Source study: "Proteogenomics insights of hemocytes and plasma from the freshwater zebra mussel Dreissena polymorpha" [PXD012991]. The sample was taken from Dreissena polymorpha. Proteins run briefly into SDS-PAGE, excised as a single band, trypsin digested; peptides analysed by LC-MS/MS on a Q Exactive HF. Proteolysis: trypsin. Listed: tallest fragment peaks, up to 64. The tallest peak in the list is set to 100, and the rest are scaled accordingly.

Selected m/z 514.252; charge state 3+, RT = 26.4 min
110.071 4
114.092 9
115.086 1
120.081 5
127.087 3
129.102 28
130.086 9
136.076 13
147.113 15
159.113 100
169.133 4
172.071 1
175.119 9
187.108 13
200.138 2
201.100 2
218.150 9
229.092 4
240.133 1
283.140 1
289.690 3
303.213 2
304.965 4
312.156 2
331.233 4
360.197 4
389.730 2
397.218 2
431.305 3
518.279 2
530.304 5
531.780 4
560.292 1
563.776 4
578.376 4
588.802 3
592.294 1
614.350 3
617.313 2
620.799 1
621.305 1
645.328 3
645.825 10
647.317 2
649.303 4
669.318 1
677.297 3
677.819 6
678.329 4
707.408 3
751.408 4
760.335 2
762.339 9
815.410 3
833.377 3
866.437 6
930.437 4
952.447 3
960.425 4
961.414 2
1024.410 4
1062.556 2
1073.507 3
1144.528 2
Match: SVGGGGPVDHM(ox)AELAK
Assignment confidence: very strong, 99%
Theoretical neutral mass: 1539.7351 Da
Explained intensity: 68%
Bond coverage: 10 of 15
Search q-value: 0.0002
Measured neutral mass: 1539.734 Da
Fragment matches: {"immonium H": 110.071, "y1-H2O": 129.102, "y1-NH3": 130.086, "y1": 147.113, "a2": 159.113, "internal GGG": 172.071, "b2": 187.108, "y2-H2O": 200.138, "y2": 218.150, "internal GGGG": 229.092, "b4-H2O": 283.140, "internal PVD": 312.156, "y3": 331.233, "y10-CH4SO²⁺": 531.780, "y11-CH4SO²⁺": 560.292, "y10²⁺": 563.776, "y12-CH4SO²⁺": 588.802, "y11²⁺": 592.294, "y6-CH4SO": 614.350, "y13-CH4SO²⁺": 617.313, "y12²⁺": 620.799, "y12²⁺ M+1": 621.305, "y14-CH4SO²⁺": 645.825, "y13²⁺": 649.303, "y14-NH3²⁺": 669.318, "y14²⁺": 677.819, "y7-CH4SO": 751.408, "y7": 815.410, "y8-CH4SO": 866.437, "y8": 930.437, "y10-CH4SO": 1062.556}